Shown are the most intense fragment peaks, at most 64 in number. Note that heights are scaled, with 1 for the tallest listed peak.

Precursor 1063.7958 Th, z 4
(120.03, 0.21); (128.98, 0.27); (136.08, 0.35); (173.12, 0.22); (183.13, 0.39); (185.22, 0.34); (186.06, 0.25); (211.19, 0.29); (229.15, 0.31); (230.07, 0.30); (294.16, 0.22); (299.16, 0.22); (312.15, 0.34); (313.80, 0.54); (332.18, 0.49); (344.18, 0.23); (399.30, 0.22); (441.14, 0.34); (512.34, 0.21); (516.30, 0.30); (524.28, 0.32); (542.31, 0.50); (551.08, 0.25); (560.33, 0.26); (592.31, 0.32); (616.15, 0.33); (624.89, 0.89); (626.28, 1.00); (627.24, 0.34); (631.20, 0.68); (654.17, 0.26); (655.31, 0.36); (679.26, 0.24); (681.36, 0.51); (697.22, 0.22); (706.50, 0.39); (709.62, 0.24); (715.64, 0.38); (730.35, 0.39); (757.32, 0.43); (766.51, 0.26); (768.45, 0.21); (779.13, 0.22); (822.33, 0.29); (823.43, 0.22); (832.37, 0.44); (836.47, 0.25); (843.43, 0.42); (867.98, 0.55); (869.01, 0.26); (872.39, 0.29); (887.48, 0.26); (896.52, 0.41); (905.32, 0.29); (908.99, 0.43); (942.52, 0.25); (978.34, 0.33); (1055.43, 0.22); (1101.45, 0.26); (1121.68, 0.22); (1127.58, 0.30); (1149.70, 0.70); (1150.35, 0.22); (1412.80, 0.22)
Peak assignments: y2 at 332.18 | y4 at 516.30 | y5 at 631.20 | y6 at 730.35 | y7 at 843.43 | y8 at 942.52 | y10 at 1127.58 | y13 at 1412.80 | y15^2 at 779.13 | y16^2 at 822.33 | y22^2 at 1149.70 | b6 at 697.22 | b8 at 905.32 | b11^2 at 624.89 | b12^2 at 681.36 | b15^2 at 832.37 | b16^2 at 867.98 | b17^2 at 896.52 | b18^2 at 978.34 | y1-H2O at 128.98 | b4-H2O at 441.14 | b6-H2O at 679.26 | a2 at 173.12 | b10^2 or b5 at 560.33 | b17-H2O^2 or b8-H2O at 887.48 | b10-H2O or y21^2 at 1101.45 | imm Y at 136.08
Putative peptide: ISEETHHALTELSTNAGYPITETLSGSGDLGQVLVDAIK(+57.02)K
Estimated confidence: 70%
Close rivals: other - 30%
Observed mass: 4251.154 Da

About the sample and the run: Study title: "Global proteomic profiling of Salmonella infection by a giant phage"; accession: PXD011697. The sample comes from Salmonella phage SPN3US. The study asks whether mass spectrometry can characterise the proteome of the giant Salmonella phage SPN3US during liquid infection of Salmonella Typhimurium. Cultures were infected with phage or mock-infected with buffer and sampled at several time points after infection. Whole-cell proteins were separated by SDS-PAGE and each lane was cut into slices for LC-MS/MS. Experimental condition: material: cells; medium: M9CA medium with glucose. Digest: trypsin. Acquisition instrument: Orbitrap Fusion Lumos. Fragment tolerance: 0.5 m/z.